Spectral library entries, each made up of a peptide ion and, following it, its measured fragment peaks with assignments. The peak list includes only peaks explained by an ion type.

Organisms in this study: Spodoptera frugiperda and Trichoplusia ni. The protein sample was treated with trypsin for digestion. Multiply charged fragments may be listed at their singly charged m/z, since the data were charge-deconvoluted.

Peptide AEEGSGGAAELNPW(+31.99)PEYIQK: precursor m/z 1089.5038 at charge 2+
-----
129.103/7 <y1-18>
130.087/5 <y1-17>
136.076/9 <immonium Y>
147.113/10 <y1>
173.092/16 <a2>
186.088/7 <internal GGA>
201.087/34 <b2>
212.103/7 <internal NP>
227.103/16 <internal PE>
242.150/10 <internal IQ>
243.133/5 <internal EL>
257.161/14 <y2-18>
258.145/23 <y2-17>
272.122/10 <internal AAE>
275.172/22 <y2>
314.171/12 <internal AEL>
316.130/26 <internal PW(+31.99)>
330.132/9 <b3>
388.255/18 <y3>
390.166/28 <internal PEY>
503.251/16 <internal PEYI>
542.223/21 <internal PW(+31.99)PE>
551.319/25 <y4>
570.217/11 <b7-18>
588.227/6 <b7>
631.307/12 <internal PEYIQ>
641.252/17 <b8-18>
659.262/13 <b8>
705.289/21 <internal PW(+31.99)PEY>
712.288/8 <b9-18>
777.414/93 <y6>
818.369/22 <internal PW(+31.99)PEYI>
841.338/5 <b10-18>
978.456/18 <y7-17>
995.480/8 <y7>
1074.519/6 <y8-18>
1092.536/100 <y8>
1189.557/4 <y9-17>
1206.581/35 <y9>
1319.663/20 <y10>
1448.705/12 <y11>
1519.745/9 <y12>
1590.783/6 <y13>
-----
Reliability: good